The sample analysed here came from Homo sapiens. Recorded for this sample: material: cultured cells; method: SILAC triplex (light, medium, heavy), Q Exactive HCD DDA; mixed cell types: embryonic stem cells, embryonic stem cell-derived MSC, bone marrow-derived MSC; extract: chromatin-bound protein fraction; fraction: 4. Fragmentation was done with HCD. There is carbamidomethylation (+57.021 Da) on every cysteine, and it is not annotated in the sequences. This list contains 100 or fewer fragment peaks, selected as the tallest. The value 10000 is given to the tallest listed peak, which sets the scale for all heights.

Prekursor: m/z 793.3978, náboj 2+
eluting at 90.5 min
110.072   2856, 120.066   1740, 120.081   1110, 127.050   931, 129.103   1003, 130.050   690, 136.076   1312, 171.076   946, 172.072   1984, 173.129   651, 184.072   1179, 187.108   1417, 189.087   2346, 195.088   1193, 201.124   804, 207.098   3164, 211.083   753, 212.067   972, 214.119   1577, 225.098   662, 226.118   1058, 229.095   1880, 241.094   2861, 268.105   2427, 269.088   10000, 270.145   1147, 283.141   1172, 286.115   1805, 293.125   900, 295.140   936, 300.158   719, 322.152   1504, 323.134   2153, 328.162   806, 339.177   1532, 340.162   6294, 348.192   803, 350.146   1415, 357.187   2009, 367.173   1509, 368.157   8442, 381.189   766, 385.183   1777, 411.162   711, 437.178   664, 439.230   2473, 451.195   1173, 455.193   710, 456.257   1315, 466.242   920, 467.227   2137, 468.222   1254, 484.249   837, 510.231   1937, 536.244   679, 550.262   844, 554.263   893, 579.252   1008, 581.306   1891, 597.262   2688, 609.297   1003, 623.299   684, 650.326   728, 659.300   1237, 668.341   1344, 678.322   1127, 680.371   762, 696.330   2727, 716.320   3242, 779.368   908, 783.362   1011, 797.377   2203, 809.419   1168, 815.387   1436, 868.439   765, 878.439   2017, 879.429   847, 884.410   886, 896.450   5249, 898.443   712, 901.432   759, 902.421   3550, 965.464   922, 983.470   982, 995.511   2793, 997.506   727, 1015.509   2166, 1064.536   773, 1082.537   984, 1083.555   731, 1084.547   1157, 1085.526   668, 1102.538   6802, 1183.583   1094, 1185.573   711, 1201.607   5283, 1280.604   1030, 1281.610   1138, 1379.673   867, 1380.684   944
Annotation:
120.07: y1 +T
207.10: y2 +S
659.30: y6
716.32: y7 +G
815.39: y8 +V
902.42: y9 +S
1015.51: y10 +L
1102.54: y11 +S
1201.61: y12 +V
172.07: b2 +GN
229.10: b3 +G
286.12: b4 +G
385.18: b5 +V
484.25: b6 +V
1064.54: b12
1379.67: b15 +SEV
189.09: y2-H2O
797.38: y8-H2O
884.41: y9-H2O
997.51: y10-H2O
1183.58: y12-H2O
211.08: b3-H2O
212.07: b3-NH3
268.11: b4-H2O
269.09: b4-NH3
367.17: b5-H2O
368.16: b5-NH3
466.24: b6-H2O
467.23: b6-NH3
554.26: b7-NH3
357.19: a5
456.26: a6
173.13: SL-CO internal
187.11: VS internal
195.09: GH internal
201.12: SL internal
214.12: GGV internal
225.10: HS internal
328.16: NGGV internal
381.19: SVGH internal
411.16: GHSE internal
110.07: immonium H
1380.68: b15 isotope
Plausible peptides:
1) GNGGVVSLSVGHSEVST (98%)
Modified residues: none
Chemical formula: C65H108N20O26
Share of listed intensity explained: 53%
Bonds covered: 13 of 16